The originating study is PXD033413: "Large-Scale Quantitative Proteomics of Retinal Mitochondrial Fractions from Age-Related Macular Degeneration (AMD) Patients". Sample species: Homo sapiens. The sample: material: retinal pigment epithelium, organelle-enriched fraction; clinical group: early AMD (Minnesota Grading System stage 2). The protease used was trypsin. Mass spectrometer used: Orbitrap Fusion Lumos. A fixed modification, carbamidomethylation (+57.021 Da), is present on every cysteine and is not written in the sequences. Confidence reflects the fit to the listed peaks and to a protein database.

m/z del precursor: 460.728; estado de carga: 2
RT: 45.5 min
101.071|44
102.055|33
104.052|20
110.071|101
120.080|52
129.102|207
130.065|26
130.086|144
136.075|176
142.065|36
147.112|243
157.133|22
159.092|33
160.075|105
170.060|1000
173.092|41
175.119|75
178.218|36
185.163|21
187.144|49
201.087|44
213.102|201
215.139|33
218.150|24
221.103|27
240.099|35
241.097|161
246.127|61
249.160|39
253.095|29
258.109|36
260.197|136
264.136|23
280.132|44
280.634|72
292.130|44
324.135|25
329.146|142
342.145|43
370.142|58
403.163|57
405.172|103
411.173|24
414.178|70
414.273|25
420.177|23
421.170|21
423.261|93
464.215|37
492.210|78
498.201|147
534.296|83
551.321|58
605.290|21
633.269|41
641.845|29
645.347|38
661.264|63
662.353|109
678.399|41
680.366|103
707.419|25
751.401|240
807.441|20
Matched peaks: none
Peptide: no reliable match
Observed mass: 919.441 Da